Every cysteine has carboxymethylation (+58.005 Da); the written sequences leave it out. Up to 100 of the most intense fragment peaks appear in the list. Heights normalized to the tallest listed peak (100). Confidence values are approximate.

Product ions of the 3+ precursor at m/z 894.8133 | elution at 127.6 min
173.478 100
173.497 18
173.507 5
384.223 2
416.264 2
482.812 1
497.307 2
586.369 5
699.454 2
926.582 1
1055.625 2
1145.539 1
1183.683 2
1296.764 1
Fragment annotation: 384.223 b4, 416.264 y4, 497.307 b5, 586.369 y6, 699.454 y7, 926.582 y9, 1055.625 y10, 1145.539 b11, 1183.683 y11, 1296.764 y12
Best hit: AAQLIGTCSQNVAAIQEQVLGLGALR
Est. probability: 90%
Matched intensity: 14% | Cleavages seen: 10 of 25 | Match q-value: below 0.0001 | Observed mass: 2681.418 Da | Residues the ladder does not order: A1-L4, G6-N11, V12-A14, Q18-V19, G21-L22, G23-R26

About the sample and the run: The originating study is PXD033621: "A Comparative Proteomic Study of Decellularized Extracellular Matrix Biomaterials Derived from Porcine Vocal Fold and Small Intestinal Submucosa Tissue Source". The analysed material came from Sus scrofa. Sample conditions: material: vocal fold; treatment: decellularized. The protease here was trypsin. Measurements were performed with Orbitrap Fusion as the instrument.